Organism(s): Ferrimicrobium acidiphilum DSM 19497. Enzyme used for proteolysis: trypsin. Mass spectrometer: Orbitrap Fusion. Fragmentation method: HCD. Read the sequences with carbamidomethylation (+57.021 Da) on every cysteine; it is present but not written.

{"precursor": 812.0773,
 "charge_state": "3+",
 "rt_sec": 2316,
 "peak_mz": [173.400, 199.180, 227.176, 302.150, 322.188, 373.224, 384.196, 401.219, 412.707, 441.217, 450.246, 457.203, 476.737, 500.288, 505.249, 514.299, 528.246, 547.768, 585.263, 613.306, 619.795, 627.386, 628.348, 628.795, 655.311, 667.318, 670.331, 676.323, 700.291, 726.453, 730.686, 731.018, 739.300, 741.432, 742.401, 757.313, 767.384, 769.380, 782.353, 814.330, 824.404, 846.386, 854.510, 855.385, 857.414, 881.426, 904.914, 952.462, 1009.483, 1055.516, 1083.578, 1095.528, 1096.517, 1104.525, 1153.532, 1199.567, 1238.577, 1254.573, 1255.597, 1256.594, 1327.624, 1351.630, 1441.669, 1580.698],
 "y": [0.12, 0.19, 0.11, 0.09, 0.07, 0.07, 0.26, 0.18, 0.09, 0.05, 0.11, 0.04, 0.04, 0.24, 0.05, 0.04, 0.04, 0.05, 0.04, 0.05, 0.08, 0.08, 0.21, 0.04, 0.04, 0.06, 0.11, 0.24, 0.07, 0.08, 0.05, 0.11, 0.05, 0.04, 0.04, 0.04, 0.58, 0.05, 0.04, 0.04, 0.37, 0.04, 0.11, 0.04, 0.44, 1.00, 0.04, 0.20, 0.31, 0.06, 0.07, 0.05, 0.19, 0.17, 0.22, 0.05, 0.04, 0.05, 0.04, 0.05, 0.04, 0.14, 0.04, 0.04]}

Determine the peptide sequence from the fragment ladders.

The precursor ion at m/z 812.0773 carries charge 3+, so its neutral mass is 2433.210 Da.

y ladder, read from the C-terminal end, beginning with water plus a proton (19.018):
y2 322.188: +303.170 = tentatively F + R, order unknown
y3 450.246: +128.058 = Q
y4 613.306: +163.060 = Y
y5 670.331: +57.025 = G
y6 767.384: +97.053 = P
y7 824.404: +57.020 = G
y8 881.426: +57.022 = G
y9 952.462: +71.036 = A
y10 1009.483: +57.021 = G
y11 1096.517: +87.034 = S
y12 1153.532: +57.015 = G
y13 1254.573: +101.041 = T
y14 1351.630: +97.057 = P
y ion 1580.698: +229.068 = tentatively D + N, order unknown
MH+ minus the last y ion: 853.52 = residues not identified by this step

b ladder as read from the N-terminus, with a proton (1.007) as the base:
b2 227.176: +226.169 = tentatively L/I + L/I
b ion 627.386: +400.210 = residues not identified by this step
b ion 726.453: +99.067 = V
b ion 854.510: +128.057 = Q
b ion 1083.578: +229.068 = tentatively D + N, order unknown

Combined: <gap 226.169><gap 400.210>VQ<gap 229.068>PTGSGAGGPGYQ<gap 303.170>. These steps give only the mass of each gap.

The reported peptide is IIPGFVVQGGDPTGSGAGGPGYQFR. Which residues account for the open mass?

226.169 Da is II, whose residues add up to 226.168.
400.210 Da is PGFV, whose residues add up to 400.211.
229.068 Da is GGD, whose residues add up to 229.070.
303.170 Da is FR, whose residues add up to 303.170.
The peptide's calculated mass is 2433.208 Da.

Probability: 99%
What each peak is: 881.43 [y8], 767.38 [y6], 824.40 [y7], 1009.48 [y10], 384.20 [y6^2], 676.32 [y14^2], 500.29 [internal PGFVV], 1153.53 [y12], 628.35 [internal PGFVVQ], 952.46 [y9], 199.18 [a2], 1096.52 [y11], 401.22 [internal PGFV], 1104.53 [y23^2], 1351.63 [y14], 670.33 [y5], 450.25 [y3], 854.51 [b8], 227.18 [b2], 412.71 [y7^2], 302.15 [internal PGF], 726.45 [b7], 627.39 [b6], 1083.58 [b11], 322.19 [y2], 667.32 [y14-H2O^2], 1095.53 [y23-H2O^2], 613.31 [y4], 441.22 [y8^2], 505.25 [y10^2], 1254.57 [y13], 1580.70 [y17], 476.74 [y9^2], 782.35 [y17-NH3^2]